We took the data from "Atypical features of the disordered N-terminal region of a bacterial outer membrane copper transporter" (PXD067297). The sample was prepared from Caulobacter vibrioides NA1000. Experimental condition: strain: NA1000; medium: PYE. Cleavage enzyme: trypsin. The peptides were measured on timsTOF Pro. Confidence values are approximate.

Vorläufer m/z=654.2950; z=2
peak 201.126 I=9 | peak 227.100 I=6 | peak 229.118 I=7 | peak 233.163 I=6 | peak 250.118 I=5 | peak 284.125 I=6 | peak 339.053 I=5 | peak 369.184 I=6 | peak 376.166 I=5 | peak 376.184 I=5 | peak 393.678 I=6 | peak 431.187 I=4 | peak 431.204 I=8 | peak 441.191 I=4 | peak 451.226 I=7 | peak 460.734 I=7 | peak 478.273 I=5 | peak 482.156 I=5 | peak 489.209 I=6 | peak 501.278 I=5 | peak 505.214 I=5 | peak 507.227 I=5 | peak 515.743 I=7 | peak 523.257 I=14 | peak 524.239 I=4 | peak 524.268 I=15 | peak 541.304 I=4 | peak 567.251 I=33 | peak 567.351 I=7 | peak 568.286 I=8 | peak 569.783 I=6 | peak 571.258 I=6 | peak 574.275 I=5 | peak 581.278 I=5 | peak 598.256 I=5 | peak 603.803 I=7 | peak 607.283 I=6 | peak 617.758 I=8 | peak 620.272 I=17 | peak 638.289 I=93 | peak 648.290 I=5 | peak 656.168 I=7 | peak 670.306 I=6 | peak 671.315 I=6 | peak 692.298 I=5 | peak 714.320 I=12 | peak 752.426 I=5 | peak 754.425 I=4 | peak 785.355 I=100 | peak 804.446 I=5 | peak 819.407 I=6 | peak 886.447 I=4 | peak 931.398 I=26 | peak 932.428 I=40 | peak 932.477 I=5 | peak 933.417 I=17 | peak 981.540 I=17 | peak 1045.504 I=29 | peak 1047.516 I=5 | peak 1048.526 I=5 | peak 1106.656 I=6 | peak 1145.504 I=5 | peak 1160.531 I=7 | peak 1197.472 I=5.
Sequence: HAADTAAFFLDE
Certainty: 99%
Close rivals: none
PTMs: none | Chemical formula: C59H82N14O20 | Monoisotopic mass: 1306.5830 Da | Share of listed intensity explained: 51% | From protein: Guanine deaminase (CCNA_02699, A0A0H3CCV3) | Residues: 108-119 | Species: Caulobacter vibrioides | Precursor neutral mass: 1306.575 Da | Cleavage: one end was not made by the enzyme
Annotated peaks:
ion	m/z
internal LD	229.118
b6²⁺	284.125
y3	376.166
internal FLD	376.184
b10²⁺	523.257
b6	567.251
b7-H2O	620.272
b7	638.289
y5	670.306
b8	785.355
b9	932.428
b10	1045.504
b11	1160.531